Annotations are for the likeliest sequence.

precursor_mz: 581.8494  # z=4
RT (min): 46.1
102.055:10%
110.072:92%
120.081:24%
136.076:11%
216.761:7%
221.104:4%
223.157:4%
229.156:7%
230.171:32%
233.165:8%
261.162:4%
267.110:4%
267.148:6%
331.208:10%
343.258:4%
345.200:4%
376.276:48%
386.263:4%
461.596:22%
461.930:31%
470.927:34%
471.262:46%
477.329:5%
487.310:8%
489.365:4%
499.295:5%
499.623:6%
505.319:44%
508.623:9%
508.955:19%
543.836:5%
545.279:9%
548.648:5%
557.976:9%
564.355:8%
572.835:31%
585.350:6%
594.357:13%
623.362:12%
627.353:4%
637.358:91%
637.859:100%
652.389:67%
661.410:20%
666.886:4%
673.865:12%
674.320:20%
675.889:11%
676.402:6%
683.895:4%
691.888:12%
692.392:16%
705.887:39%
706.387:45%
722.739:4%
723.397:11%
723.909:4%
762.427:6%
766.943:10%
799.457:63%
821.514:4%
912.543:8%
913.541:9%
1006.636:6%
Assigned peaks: 102.055 -> immonium E, 136.076 -> immonium Y, 230.171 -> whole tag, 331.208 -> y4(2+), 376.276 -> y1, 477.329 -> y2, 543.836 -> b6(2+), 564.355 -> y3, 585.350 -> b7-H2O(2+), 594.357 -> b7(2+), 661.410 -> y4, 666.886 -> b8-H2O(2+), 675.889 -> b8(2+), 766.943 -> b10-H2O(2+)
Proposed sequence: (+229.16)-K(+229.16)LEDAATYLSLPSTK(+229.16)
Conf.: very likely
Formula: C97[13C]12H181N20[15N]3O31 | Precursor error: +3.3 ppm | Share of listed intensity explained: 16% | Bond coverage: 7 of 14 | Observed mass: 2323.368 Da | Residues the ladder does not order: K1-A6, L9-L11

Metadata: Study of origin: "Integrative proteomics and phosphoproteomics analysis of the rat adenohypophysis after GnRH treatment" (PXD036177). Taxonomy: Rattus norvegicus. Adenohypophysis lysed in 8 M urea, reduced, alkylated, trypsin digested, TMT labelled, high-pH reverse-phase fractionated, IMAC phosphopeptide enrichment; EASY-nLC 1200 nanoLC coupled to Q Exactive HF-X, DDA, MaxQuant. Sample conditions: material: adenohypophysis; multiplexed conditions: negative control and GnRH (gonadorelin) treated. Proteins were proteolysed with trypsin. Fragmentation | HCD.